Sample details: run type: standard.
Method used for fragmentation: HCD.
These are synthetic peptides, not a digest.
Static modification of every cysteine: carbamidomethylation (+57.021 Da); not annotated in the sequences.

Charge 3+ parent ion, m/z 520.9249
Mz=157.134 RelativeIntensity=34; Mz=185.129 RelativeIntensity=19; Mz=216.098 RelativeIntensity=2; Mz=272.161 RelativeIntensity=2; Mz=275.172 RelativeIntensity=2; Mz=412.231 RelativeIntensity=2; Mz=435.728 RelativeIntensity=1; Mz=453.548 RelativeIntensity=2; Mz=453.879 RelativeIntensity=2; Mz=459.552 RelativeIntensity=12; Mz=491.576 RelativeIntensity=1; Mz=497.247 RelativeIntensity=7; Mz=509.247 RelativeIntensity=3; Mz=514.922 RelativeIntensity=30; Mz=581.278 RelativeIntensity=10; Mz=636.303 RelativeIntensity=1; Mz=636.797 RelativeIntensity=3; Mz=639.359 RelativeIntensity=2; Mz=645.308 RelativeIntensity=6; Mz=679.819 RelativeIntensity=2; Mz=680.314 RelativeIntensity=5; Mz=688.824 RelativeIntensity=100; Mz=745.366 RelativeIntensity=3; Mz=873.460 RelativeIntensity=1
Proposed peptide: ALSQCQSFNIHQK
ID confidence: 99%
PTMs: only the fixed ones
Elemental formula: C66H105N21O21S
Calculated monoisotopic mass: 1559.7515 Da
Precursor error: +0.9 ppm
Share of listed intensity explained: 96%
Order not shown by the fragments: C5-Q6, S7-F8, N9-I10, Q12-K13
Peaks accounted for: 275.172 y2, 412.231 y3, 639.359 y5, 873.460 y7, 581.278 y9++, 645.308 y10++, 688.824 y11++, 459.552 y11+++, 745.366 y12++, 497.247 y12+++, 185.129 b2, 272.161 b3, 636.303 y10-H2O++, 636.797 y10-NH3++, 679.819 y11-H2O++, 680.314 y11-NH3++, 157.134 a2, 514.922 prec-H2O+++, 216.098 int SQ